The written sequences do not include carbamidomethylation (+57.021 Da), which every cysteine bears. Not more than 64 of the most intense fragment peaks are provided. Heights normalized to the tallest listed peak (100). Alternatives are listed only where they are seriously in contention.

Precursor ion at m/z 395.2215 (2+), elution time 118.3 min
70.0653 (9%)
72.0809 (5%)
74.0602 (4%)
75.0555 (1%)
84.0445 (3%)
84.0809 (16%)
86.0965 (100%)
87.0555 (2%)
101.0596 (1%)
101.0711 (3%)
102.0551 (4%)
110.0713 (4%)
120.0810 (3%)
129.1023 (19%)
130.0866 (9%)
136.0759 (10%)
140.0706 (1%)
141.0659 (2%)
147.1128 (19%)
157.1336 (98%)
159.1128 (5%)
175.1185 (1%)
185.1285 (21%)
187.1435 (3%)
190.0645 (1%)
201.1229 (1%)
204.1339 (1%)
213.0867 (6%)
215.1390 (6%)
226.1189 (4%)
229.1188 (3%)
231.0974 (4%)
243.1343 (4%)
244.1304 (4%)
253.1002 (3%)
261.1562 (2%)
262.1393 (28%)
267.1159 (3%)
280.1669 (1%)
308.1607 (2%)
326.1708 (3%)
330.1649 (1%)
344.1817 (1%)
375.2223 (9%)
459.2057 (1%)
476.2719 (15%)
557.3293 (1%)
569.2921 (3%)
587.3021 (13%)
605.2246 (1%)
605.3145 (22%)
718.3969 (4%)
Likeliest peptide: ALETLDK
Posterior probability: 0.99
Could also be: none in contention
Molecular formula: C34H60N8O13 | Monoisotopic mass: 788.4280 Da | Matched intensity: 86% | Cleavages seen: 6 of 6 | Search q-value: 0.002 | Observed mass: 788.428 Da
Explained peaks:
m/z 147.11: y1
m/z 262.14: y2
m/z 375.22: y3
m/z 476.27: y4
m/z 605.31: y5
m/z 718.40: y6
m/z 185.13: b2
m/z 129.10: y1-H2O
m/z 130.09: y1-NH3
m/z 244.13: y2-H2O
m/z 587.30: y5-H2O
m/z 157.13: a2
m/z 187.14: internal TL-CO
m/z 201.12: internal LD-CO
m/z 213.09: internal ET-H2O
m/z 215.14: internal TL
m/z 229.12: internal LD
m/z 231.10: internal ET
m/z 243.13: internal LE
m/z 326.17: internal LET-H2O
m/z 330.16: internal TLD
m/z 344.18: internal LET
m/z 459.21: internal ETLD
m/z 74.06: imm(T)
m/z 84.04: imm(E-H2O)
m/z 84.08: imm(K-NH3)
m/z 86.10: imm(L/I)
m/z 102.06: imm(E)

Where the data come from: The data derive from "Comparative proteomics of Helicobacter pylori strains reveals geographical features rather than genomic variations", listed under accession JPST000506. The sample: organism: Helicobacter pylori. Proteins were proteolysed with trypsin.